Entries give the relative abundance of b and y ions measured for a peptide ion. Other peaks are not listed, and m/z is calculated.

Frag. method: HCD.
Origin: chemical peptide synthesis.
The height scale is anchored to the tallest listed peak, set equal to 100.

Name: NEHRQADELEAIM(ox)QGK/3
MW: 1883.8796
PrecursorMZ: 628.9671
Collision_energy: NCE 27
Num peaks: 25
147.1128 55 y1
204.1343 9 y2
244.0928 18 b2
332.1928 9 y3
333.1593 9 b5++
368.6779 18 b6++
426.1914 55 b7++
453.2417 9 y8++
479.2282 36 y4
490.7127 100 b8++
537.2528 18 b4
547.2547 55 b9++
592.3123 36 y5
611.7760 73 b10++
647.2946 55 b11++
663.3494 64 y6
703.8366 9 b12++
736.3485 9 b6
752.8749 9 y13++
792.3920 73 y7
821.4043 27 y14++
851.3754 18 b7
905.4761 18 y8
980.4180 36 b8
1034.5187 18 y9

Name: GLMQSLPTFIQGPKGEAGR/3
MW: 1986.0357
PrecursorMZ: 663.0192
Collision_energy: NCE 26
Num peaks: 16
171.1128 3 b2
302.1533 3 b3
430.2119 2 b4
506.7803 1 y10++
517.2439 3 b5
580.3146 3 y11++
630.3279 4 b6
630.8384 2 y12++
679.3647 100 y13++
714.3893 1 y7
735.9068 18 y14++
771.4108 4 y8
779.4229 40 y15++
843.4521 15 y16++
899.4694 3 y9
908.9724 4 y17++

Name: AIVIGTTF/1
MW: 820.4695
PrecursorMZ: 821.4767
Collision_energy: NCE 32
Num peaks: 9
166.0863 5 y1
185.1284 55 b2
267.1339 19 y2
284.1969 100 b3
368.1816 3 y3
397.2809 7 b4
425.2031 3 y4
454.3024 6 b5
538.2871 7 y5

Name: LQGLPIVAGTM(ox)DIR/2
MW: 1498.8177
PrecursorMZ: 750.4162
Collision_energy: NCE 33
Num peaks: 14
175.1190 3 y1
242.1499 42 b2
288.2030 23 y2
299.1714 100 b3
412.2554 9 b4
509.3082 1 b5
544.7921 8 y10++
651.3130 1 y5
708.3345 10 y6
779.3716 14 y7
878.4400 13 y8
991.5241 3 y9
1088.5769 70 y10
1258.6824 9 y12

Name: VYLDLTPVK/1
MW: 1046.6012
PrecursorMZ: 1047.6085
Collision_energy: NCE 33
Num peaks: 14
147.1128 16 y1
246.1812 7 y2
263.1390 26 b2
343.2340 100 y3
376.2231 6 b3
444.2816 31 y4
491.2500 28 b4
557.3657 13 y5
604.3341 6 b5
672.3926 7 y6
705.3818 8 b6
785.4767 5 y7
802.4345 2 b7
948.5400 2 y8

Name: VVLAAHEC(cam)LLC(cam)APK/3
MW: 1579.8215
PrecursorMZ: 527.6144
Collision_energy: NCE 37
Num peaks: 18
147.1128 20 y1
199.1441 40 b2
244.1656 100 y2
312.2282 2 b3
315.2027 22 y3
475.2333 19 y4
564.2704 65 y9++
588.3174 13 y5
599.7890 23 y10++
635.3076 22 y11++
691.8496 31 y12++
701.4014 8 y6
741.3838 6 y13++
861.4321 27 y7
990.4747 39 y8
1127.5336 10 y9
1198.5707 6 y10
1269.6078 3 y11

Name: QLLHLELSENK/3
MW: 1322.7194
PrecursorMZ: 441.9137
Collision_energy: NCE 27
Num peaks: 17
147.1128 16 y1
239.1188 7 y4++
242.1499 4 b2
261.1557 59 y2
295.6609 5 y5++
390.1983 15 y3
416.7242 4 y7++
477.2303 100 y4
485.2536 45 y8++
492.2929 4 b4
541.7957 34 y9++
590.3144 65 y5
598.3377 10 y10++
719.3570 40 y6
734.4196 2 b6
832.4411 30 y7
969.5000 3 y8

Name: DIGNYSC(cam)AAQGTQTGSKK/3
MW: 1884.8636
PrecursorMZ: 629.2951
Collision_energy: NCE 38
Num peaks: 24
147.1128 14 y1
229.1183 52 b2
275.2078 16 y2
286.1397 14 b3
362.2398 10 y3
400.1827 3 b4
419.2613 27 y4
467.7513 2 y9++
503.2698 7 y10++
520.3090 42 y5
538.7884 7 y11++
563.2460 7 b5
618.8037 13 y12++
648.3675 16 y6
662.3197 22 y13++
743.8514 8 y14++
749.4152 20 y7
806.4366 100 y8
829.3835 10 y16++
934.4952 43 y9
1005.5323 80 y10
1076.5695 48 y11
1236.6001 23 y12
1323.6321 22 y13

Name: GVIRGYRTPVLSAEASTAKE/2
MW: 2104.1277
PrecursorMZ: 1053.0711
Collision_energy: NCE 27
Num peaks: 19
276.1554 3 y2
426.2823 5 b4
483.3038 1 b5
535.2722 2 y5
606.3093 5 y6
750.4201 17 b14++
785.9387 2 b15++
802.4683 3 b7
806.3890 1 y8
829.4547 2 b16++
879.9785 3 b17++
893.4211 2 y9
915.4971 7 b18++
979.5446 100 b19++
1024.5604 1 y19++
1202.6263 3 y12
1303.6740 2 y13
1499.8329 2 b14
1679.8599 2 y16